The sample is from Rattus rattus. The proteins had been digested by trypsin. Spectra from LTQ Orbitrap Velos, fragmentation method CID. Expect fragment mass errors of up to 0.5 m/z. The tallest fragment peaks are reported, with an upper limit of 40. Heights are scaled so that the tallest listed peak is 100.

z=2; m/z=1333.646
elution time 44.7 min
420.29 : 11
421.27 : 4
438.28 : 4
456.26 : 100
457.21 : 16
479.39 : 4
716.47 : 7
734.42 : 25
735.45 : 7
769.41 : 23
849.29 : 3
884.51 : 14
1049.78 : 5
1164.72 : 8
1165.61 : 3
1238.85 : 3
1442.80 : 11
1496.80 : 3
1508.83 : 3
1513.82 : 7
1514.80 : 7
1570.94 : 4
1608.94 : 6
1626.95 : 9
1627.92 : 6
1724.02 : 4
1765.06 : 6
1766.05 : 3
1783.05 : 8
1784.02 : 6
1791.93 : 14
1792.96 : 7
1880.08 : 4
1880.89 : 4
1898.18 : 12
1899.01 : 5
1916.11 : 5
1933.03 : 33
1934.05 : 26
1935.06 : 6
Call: [iTRAQ8plex]-DSFDDRGPSLNPVLDYDHGSR
Confidence: 90%
Other candidates: none
Chemical formula: C107[13C]7H172N33[15N]O40
Explained intensity: 80%
Bonds covered: 8 of 20
What each peak is:
m/z 456.26: y4
m/z 1933.03: b15
m/z 1934.05: b15 isotope
m/z 734.42: y6
m/z 769.41: b4
m/z 457.21: y4 isotope
m/z 884.51: b5
m/z 1898.18: y17
m/z 420.29: b1
m/z 1626.95: y15
m/z 1783.05: y16
m/z 716.47: y6-H2O
m/z 735.45: y6 isotope
m/z 1784.02: y16 isotope
m/z 1627.92: y15 isotope
m/z 1608.94: y15-H2O
m/z 1765.06: y16-H2O
m/z 1899.01: y17 isotope
m/z 1916.11: b15-NH3
m/z 479.39: a2
m/z 438.28: y4-H2O
m/z 421.27: b1 isotope
m/z 1880.08: y17-H2O
m/z 1508.83: b11
m/z 849.29: y7
m/z 1766.05: y16-H2O isotope